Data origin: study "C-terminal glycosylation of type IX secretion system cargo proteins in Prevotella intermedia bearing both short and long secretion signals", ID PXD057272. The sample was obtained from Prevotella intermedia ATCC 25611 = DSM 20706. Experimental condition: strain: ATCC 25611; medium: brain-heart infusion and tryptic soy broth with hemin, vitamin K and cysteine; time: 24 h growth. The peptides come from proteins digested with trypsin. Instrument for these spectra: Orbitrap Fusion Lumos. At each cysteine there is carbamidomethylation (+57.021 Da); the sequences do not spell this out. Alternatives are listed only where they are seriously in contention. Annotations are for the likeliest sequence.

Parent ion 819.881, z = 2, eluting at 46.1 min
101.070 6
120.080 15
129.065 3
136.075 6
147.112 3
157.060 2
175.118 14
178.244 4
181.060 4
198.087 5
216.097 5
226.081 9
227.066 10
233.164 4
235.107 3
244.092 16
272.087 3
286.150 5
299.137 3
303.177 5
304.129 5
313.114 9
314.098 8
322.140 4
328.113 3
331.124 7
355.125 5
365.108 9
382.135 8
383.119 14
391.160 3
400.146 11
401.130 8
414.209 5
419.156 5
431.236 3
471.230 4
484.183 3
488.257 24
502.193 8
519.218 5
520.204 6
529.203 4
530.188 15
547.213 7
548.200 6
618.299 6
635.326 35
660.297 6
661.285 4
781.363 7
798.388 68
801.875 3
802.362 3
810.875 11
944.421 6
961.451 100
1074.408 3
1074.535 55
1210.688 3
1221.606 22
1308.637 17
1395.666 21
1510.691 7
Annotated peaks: 175.118 -> y1 +R | 303.177 -> y2 +Q | 431.236 -> y3 +Q | 488.257 -> y4 +G | 635.326 -> y5 +F | 798.388 -> y6 +Y | 961.451 -> y7 +Y | 1074.535 -> y8 +L | 1221.606 -> y9 +F | 1308.637 -> y10 +S | 1395.666 -> y11 +S | 1510.691 -> y12 +D | 244.092 -> b2 +QD | 331.124 -> b3 +S | 286.150 -> y2-NH3 | 414.209 -> y3-NH3 | 471.230 -> y4-NH3 | 618.299 -> y5-NH3 | 781.363 -> y6-NH3 | 944.421 -> y7-NH3 | 226.081 -> b2-H2O | 227.066 -> b2-NH3 | 313.114 -> b3-H2O | 314.098 -> b3-NH3 | 400.146 -> b4-H2O | 401.130 -> b4-NH3 | 547.213 -> b5-H2O | 548.200 -> b5-NH3 | 660.297 -> b6-H2O | 661.285 -> b6-NH3 | 101.070 -> a1 | 216.097 -> a2 | 810.875 -> parent-H2O++ | 235.107 -> internal SF | 304.129 -> internal SSF-H2O | 322.140 -> internal SSF | 120.080 -> imm(F) | 136.075 -> imm(Y)
Top candidate: QDSSFLYYFGQQR 99%
PTMs: none; Formula: C75H103N19O23; Calculated monoisotopic mass: 1637.7474 Da; Matched intensity: 81%; Bond coverage: 12 of 12; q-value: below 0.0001; Measured neutral mass: 1637.747 Da; Stretches of unproven order: none